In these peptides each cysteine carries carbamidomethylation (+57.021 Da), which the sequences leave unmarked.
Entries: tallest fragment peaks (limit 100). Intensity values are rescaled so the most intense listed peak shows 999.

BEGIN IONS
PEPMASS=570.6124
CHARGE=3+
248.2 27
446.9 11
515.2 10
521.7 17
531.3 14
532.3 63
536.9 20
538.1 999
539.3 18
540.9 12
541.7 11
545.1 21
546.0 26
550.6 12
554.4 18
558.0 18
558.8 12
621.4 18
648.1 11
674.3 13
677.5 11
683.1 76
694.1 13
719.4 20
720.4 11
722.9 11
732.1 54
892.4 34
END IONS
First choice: S[Phospho]RPLNAVSQDGKETK [firm]
Formula: C67H117N22O28P
Intensity explained: 77%
Backbone bonds with an ion: 2 of 14
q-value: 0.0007
Measured neutral mass: 1708.815 Da
Order not shown by the fragments: S1-V7, S8-E13, T14-K15
Ions assigned: y2 = 248.2, y8 = 892.4, b13(2+) = 732.1, y5-NH3 = 545.1, b13-H3PO4(2+) = 683.1, prec-H3PO4(3+) = 538.1

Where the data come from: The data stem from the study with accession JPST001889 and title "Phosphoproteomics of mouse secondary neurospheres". Taxonomy: Mus musculus. The sample: material: secondary neurospheres (neural stem cells). Enzyme used for proteolysis: trypsin. Acquisition instrument: LTQ Orbitrap. Fragment masses are of low resolution, good to about 0.5 m/z.